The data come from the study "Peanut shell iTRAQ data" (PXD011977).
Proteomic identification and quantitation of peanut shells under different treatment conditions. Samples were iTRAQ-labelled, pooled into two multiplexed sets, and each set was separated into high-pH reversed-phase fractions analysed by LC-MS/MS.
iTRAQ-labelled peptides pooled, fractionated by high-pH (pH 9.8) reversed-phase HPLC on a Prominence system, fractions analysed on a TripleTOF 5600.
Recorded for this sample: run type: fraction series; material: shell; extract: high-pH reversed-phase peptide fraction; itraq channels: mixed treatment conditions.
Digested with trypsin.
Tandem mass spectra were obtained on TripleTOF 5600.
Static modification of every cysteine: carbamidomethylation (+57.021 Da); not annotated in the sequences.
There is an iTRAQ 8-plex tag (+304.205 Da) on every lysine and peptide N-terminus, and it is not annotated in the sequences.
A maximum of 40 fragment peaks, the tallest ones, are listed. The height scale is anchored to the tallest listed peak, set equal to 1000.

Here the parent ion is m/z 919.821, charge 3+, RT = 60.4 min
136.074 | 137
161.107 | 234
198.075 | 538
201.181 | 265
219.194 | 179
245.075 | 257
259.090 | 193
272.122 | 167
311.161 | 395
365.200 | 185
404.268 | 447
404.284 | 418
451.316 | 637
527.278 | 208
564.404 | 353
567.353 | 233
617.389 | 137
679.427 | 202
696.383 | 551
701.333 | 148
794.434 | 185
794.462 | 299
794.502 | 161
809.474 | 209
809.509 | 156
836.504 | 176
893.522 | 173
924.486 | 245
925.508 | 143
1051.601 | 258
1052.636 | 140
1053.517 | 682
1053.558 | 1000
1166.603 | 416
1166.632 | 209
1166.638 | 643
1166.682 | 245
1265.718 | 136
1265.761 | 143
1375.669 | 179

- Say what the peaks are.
  * 451.316 = y1
* 564.404 = y2
* 679.427 = y3
* 794.462 = y4
* 893.522 = y5
* 1051.601 = y7
* 404.284 = b1
* 567.353 = b2
* 696.383 = b3
* 809.474 = b4
* 924.486 = b5
* 1053.558 = b6
* 1166.632 = b7
* 1265.718 = b8
* 136.074 = Y immonium

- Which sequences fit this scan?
    VYEIDELVGDAVVSAVN[Deamidated]DIK [confident]

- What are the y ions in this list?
  y1, y2, y3, y4, y5 and y7.

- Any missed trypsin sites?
  No missed sites.